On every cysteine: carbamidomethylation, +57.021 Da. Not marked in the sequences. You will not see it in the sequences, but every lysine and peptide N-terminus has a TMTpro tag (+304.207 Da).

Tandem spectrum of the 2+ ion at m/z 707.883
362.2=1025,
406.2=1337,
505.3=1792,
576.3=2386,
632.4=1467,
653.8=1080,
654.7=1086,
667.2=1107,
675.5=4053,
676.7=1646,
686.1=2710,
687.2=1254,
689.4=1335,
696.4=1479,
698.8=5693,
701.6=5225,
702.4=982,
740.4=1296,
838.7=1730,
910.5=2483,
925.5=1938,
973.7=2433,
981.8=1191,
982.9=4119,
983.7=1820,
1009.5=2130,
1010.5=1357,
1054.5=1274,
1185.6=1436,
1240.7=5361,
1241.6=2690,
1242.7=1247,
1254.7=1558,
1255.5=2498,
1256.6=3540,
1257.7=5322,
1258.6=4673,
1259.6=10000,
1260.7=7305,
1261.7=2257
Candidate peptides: {"TVAVYSEADR": "99%"}
Mods: only the fixed ones
Theoretical neutral mass: 1413.7424 Da
Share of listed intensity explained: 34%
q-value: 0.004
Protein's organism: Homo sapiens
Specificity: one end was not made by the enzyme
Order not shown by the fragments: Y5-S6, A8-D9
Assigned peaks: 406.2 (b1), 505.3 (b2), 576.3 (b3), 675.5 (b4), 676.7 (b4 13C), 698.8 (prec-18^2), 740.4 (y6), 910.5 (y8), 925.5 (b6), 1009.5 (y9), 1010.5 (y9 13C), 1054.5 (b7), 1240.7 (b9), 1241.6 (b9 13C)

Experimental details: Sample species: Homo sapiens. Experimental condition: strain: HEK293A; material: cells; extract: streptavidin pulldown of biotinylated proteins; multiplexed conditions: Galphaq(Q209L)-TurboID, Galphaq(wild type)-TurboID, TurboID-CaaX control. Proteolytic enzyme: trypsin. The measurements used Orbitrap Fusion as the mass spectrometer and CID for fragmentation. Fragment tolerance: 0.5 m/z.